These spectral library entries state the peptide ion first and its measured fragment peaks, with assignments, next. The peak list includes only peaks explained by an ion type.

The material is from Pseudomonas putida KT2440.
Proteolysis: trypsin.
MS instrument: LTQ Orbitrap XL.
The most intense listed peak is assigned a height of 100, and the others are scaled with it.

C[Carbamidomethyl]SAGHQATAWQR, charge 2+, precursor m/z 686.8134
175.12; 52 <y1>
499.25; 32 <y8++>
513.19; 23 <b5>
527.76; 18 <y9++>
641.24; 17 <b6>
677.81; 29 <parent-H2O++>
678.30; 100 <parent-NH3++>
732.38; 60 <y6>
860.44; 82 <y7>
997.51; 6 <y8>
1054.51; 12 <y9>
Confidence in the match: 90%

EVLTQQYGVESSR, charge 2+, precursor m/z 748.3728
201.12; 60 <a2>
229.12; 65 <b2>
230.11; 6 <TQ internal>
324.19; 6 <b3-H2O>
349.18; 26 <y3>
425.24; 13 <b4-H2O>
478.23; 39 <y4>
634.31; 100 <y6>
739.37; 35 <parent-H2O++>
797.38; 93 <y7>
925.43; 86 <y8>
1053.49; 32 <y9>
1154.55; 63 <y10>
1267.63; 7 <y11>
Confidence in the match: 99%

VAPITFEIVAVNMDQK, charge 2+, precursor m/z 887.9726
129.10; 14 <y1-H2O>
183.15; 100 <PI-CO internal>
211.14; 42 <PI internal>
244.09; 47 <DQ internal>
268.17; 26 <b3>
275.17; 7 <y2>
294.18; 18 <PIT-H2O internal>
312.19; 41 <PIT internal>
635.28; 49 <y5>
701.38; 14 <PITFEI internal>
734.34; 24 <y6>
802.92; 15 <y14++>
805.38; 71 <y7>
904.45; 74 <y8>
1017.54; 40 <y9>
1146.57; 46 <y10>
1293.64; 47 <y11>
1394.69; 69 <y12>
Confidence in the match: 99%